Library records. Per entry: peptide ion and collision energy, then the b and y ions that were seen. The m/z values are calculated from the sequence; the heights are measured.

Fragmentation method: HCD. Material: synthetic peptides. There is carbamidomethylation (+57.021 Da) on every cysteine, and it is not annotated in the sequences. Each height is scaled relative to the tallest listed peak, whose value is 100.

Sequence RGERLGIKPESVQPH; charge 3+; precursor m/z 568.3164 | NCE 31
156.077=41.6 [y1] 253.130=56.4 [y2] 343.172=0.9 [b3]
381.188=1.4 [y3] 397.196=1.1 [y7^2+] 455.783=4.7 [b8^2+]
567.289=0.8 [y5] 612.346=1.9 [b11^2+] 612.358=1.9 [b5]
661.881=14.7 [b12^2+] 725.910=100.0 [b13^2+] 774.436=1.6 [b14^2+]
793.384=1.8 [y7]

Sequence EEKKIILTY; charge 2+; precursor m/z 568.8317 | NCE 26
182.081=44.0 [y1] 259.092=6.8 [b2] 283.129=100.0 [y2]
396.213=11.1 [y3] 427.771=1.4 [b7^2+] 439.789=8.7 [y7^2+]
478.295=18.3 [b8^2+] 504.310=12.2 [y8^2+] 509.297=2.7 [y4]
515.282=3.3 [b4] 622.381=1.4 [y5] 628.366=6.7 [b5]
741.451=19.8 [b6] 750.476=8.8 [y6] 854.535=42.3 [b7]
878.571=16.0 [y7] 955.582=17.1 [b8]

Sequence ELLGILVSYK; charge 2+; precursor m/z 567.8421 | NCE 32
147.113=9.3 [y1] 243.134=44.7 [b2] 305.184=0.3 [y5^2+]
310.176=12.7 [y2] 356.218=2.8 [b3] 361.726=1.5 [y6^2+]
390.237=0.4 [y7^2+] 397.208=43.8 [y3] 413.239=4.4 [b4]
446.779=3.4 [y8^2+] 496.277=28.3 [y4] 503.321=0.3 [y9^2+]
526.324=2.1 [b5] 609.361=76.2 [y5] 639.408=0.6 [b6]
722.445=18.5 [y6] 779.466=100.0 [y7] 892.550=56.9 [y8]
1005.634=1.4 [y9]

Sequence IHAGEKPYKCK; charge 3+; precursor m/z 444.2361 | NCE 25
147.113=5.1 [y1] 251.150=39.0 [b2] 307.143=3.8 [y2]
322.187=4.0 [b3] 348.181=22.8 [y5^2+] 412.228=4.1 [y6^2+]
505.260=11.3 [y8^2+] 540.779=100.0 [y9^2+] 609.308=21.0 [y10^2+]
695.354=17.9 [y5]

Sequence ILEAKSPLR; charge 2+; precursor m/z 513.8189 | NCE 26
175.119=9.9 [y1] 227.175=50.8 [b2] 300.695=1.2 [y5^2+]
336.214=5.4 [y6^2+] 356.218=22.6 [b3] 385.256=10.9 [y3]
400.735=54.5 [y7^2+] 427.255=12.4 [b4] 457.277=68.1 [y8^2+]
472.288=45.5 [y4] 555.350=3.9 [b5] 600.383=33.6 [y5]
642.382=3.7 [b6] 671.420=51.8 [y6] 800.462=100.0 [y7]
852.519=4.3 [b8] 913.547=8.7 [y8]

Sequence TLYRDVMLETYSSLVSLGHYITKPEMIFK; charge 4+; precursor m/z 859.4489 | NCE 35
147.113=48.3 [y1] 215.139=65.0 [b2] 294.181=43.3 [y2]
407.265=11.4 [y3] 538.306=17.9 [y4] 561.287=17.6 [b9^2+]
611.810=25.6 [b10^2+] 635.349=13.5 [y10^2+] 649.330=14.8 [b5]
703.879=16.2 [y11^2+] 732.389=25.3 [y12^2+] 748.399=59.9 [b6]
764.401=52.1 [y6] 788.931=20.5 [y13^2+] 832.447=79.8 [y14^2+]
879.439=100.0 [b7] 881.982=67.1 [y15^2+] 892.496=19.4 [y7]
896.466=44.9 [y23^3+] 938.524=30.6 [y16^2+] 982.040=38.5 [y17^2+]
992.523=86.0 [b8] 993.544=60.4 [y8] 1025.556=51.5 [y18^2+]
1083.549=20.0 [b19^2+] 1106.628=20.2 [y9] 1107.087=27.5 [y19^2+]
1121.566=60.5 [b9] 1157.611=28.8 [y20^2+] 1222.614=53.4 [b10]
1269.691=28.1 [y10]

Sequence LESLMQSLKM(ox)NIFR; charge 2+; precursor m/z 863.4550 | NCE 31
175.119=47.9 [y1] 243.134=55.6 [b2] 322.187=30.1 [y2]
330.166=100.0 [b3] 435.271=5.9 [y3] 443.250=31.2 [b4]
549.314=26.6 [y4] 574.291=14.8 [b5] 576.813=14.6 [y9^2+]
642.334=43.8 [y10^2+] 696.350=44.9 [y5] 698.876=27.7 [y11^2+]
702.349=16.2 [b6] 742.392=95.3 [y12^2+] 789.381=7.8 [b7]
806.913=29.7 [y13^2+] 824.445=46.8 [y6] 937.529=29.2 [y7]
1024.561=86.6 [y8] 1152.619=75.3 [y9] 1283.660=45.4 [y10]
1483.776=5.8 [y12]